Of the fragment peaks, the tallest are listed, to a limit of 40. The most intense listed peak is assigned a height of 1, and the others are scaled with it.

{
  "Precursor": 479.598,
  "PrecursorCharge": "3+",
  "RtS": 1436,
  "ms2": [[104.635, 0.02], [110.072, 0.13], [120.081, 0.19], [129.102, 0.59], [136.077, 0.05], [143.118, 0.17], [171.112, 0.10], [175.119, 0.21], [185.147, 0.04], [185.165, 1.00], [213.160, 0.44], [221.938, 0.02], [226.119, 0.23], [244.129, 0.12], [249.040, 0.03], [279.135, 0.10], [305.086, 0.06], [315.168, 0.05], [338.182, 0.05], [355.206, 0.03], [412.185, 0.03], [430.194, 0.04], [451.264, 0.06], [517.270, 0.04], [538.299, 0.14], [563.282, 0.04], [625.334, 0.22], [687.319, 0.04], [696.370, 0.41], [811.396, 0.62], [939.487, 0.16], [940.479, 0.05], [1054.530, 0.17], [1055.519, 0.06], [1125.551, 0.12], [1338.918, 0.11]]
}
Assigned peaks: 136.08: immonium Y, 143.12: int. VA-CO, 171.11: int. VA, 175.12: y1, 185.17: a2, 213.16: b2, 244.13: int. DK, 315.17: int. ADK, 338.18: y2, 430.19: int. ADKD, 451.26: y3, 538.30: y4, 563.28: y10²⁺, 625.33: y5, 696.37: y6, 811.40: y7, 939.49: y8, 1054.53: y9, 1125.55: y10
Ranked matches:
1) VLVADKDASSLYR | very high, 99%
Intensity explained: 70% | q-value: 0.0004 | Protein match: 20beta-hydroxysteroid dehydrogenase (SMACR_07804, A0A8S8ZKZ8) | Protein positions: 38-50 | Taxon: Sordaria macrospora | Precursor neutral mass: 1435.772 Da | Order taken from the database: V1-L2

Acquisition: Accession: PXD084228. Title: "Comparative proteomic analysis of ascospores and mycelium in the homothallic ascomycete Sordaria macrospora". Material from Sordaria macrospora was analysed. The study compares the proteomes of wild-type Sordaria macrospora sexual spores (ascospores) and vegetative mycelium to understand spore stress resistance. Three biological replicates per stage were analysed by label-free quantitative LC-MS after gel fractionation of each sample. Experimental condition: genotype: wild type; medium: SWG medium. Protease for the digest: trypsin. Fragment spectra were generated by HCD and measured on Q Exactive HF.